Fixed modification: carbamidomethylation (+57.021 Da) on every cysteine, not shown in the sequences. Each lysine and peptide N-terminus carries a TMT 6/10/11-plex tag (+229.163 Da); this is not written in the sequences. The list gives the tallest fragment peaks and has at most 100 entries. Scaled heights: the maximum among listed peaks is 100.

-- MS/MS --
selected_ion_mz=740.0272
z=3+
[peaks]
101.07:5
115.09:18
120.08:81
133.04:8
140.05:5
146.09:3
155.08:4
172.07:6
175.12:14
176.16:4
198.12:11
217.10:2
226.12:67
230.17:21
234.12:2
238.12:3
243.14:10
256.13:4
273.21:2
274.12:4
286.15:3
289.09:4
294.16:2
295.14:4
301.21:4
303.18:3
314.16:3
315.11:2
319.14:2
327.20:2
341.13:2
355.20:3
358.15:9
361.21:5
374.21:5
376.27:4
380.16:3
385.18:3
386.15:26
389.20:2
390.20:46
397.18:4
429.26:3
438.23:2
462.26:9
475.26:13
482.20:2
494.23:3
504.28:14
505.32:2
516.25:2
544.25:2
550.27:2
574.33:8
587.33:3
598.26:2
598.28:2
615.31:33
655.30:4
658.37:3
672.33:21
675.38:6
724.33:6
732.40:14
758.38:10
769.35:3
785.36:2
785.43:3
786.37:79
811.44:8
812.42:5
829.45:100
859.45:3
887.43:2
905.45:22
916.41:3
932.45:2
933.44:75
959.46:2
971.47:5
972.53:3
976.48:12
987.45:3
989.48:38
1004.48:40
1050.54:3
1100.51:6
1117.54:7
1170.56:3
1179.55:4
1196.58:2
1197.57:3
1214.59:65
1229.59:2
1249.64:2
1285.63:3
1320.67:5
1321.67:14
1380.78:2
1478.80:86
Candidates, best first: {"CPQGNFAPQCPGTVTAQR": "99%"}
Molecular formula: C90[13C]4H149N28[15N]O29S2 | Error: -1.1 ppm | Bonds covered: 16 of 17 | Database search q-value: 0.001 | Source protein: EGF-like domain-containing protein (NEMVEDRAFT_v1g24372, A7SBY7) | Position in protein: 47-64 | Protein's organism: Nematostella vectensis
Fragment matches:
m/z 101.07: Imm-Q
m/z 120.08: Imm-F
m/z 133.04: Imm-C(cam)
m/z 155.08: internal-PG
m/z 172.07: internal-GN
m/z 175.12: y1
m/z 198.12: internal-PQ-CO
m/z 226.12: internal-PQ
m/z 230.17: intact tag
m/z 238.12: internal-PGT-H2O
m/z 256.13: internal-PGT
m/z 286.15: y2-NH3
m/z 289.09: internal-QC
m/z 303.18: y2
m/z 315.11: internal-CPG
m/z 319.14: internal-GNF
m/z 355.20: internal-PGTV
m/z 374.21: y3
m/z 386.15: internal-PQC
m/z 390.20: b1
m/z 397.18: internal-PQGN
m/z 475.26: y4
m/z 544.25: internal-PQGNF
m/z 550.27: y10-H2O²⁺
m/z 574.33: y5
m/z 598.28: b3-NH3
m/z 615.31: b3
m/z 655.30: b4-NH3
m/z 672.33: b4
m/z 675.38: y6
m/z 732.40: y7
m/z 758.38: a5
m/z 769.35: b5-NH3
m/z 786.37: b5
m/z 811.44: y8-H2O
m/z 812.42: y8-NH3
m/z 829.45: y8
m/z 905.45: a6
m/z 916.41: b6-NH3
m/z 933.44: b6
m/z 971.47: y9-H2O
m/z 976.48: a7
m/z 987.45: b7-NH3
m/z 989.48: y9
m/z 1004.48: b7
m/z 1100.51: y10-NH3
m/z 1117.54: y10
m/z 1196.58: y11-H2O
m/z 1197.57: y11-NH3
m/z 1214.59: y11
m/z 1229.59: b9
m/z 1285.63: y12

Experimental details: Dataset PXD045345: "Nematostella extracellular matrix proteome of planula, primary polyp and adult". Sample source (organism): Nematostella vectensis. Mesoglea decellularized with N-lauryl-sarcosinate and water washes; proteins solubilized in 1 M DTT at 90 °C, TCA precipitated, SP3 trypsin digestion, TMT10plex labelling pooled as TMT9plex, offline high pH RP fractionation, LC-MS/MS on Q Exactive. Recorded for this sample: material: decellularized mesoglea (extracellular matrix). Cleavage enzyme: trypsin. Note that the instrument was Q Exactive.